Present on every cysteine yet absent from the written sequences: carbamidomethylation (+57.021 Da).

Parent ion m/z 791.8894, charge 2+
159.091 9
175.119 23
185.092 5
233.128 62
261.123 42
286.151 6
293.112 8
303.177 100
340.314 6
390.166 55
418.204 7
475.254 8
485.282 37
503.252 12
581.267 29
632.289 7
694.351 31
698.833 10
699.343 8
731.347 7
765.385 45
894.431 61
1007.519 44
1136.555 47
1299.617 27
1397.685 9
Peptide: VSPYELEALYDQR 0.99
Mods: none
Precursor error: -2.0 ppm
Intensity explained: 88%
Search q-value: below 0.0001
Species: Pseudomonas aeruginosa
Neutral mass: 1581.764 Da
Stretches of unproven order: V1-S2
Identified fragments:
y1 175.12
SP internal 185.09
PY-CO internal 233.13
PY internal 261.12
y2-NH3 286.15
YE internal 293.11
y2 303.18
PYE internal 390.17
y3 418.20
PYEL internal 503.25
y4 581.27
PYELE internal 632.29
y5 694.35
y11++ 698.83
y6 765.39
y7 894.43
y8 1007.52
y9 1136.56
y10 1299.62

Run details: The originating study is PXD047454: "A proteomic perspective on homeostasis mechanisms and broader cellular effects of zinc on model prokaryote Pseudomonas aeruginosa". Taxon: Pseudomonas aeruginosa PAO1. Sample conditions: material: cells; medium: M9 minimal medium; time: 16 h (mid-log phase). Peptides were generated by digestion with trypsin. Tandem mass spectra were obtained on Q Exactive.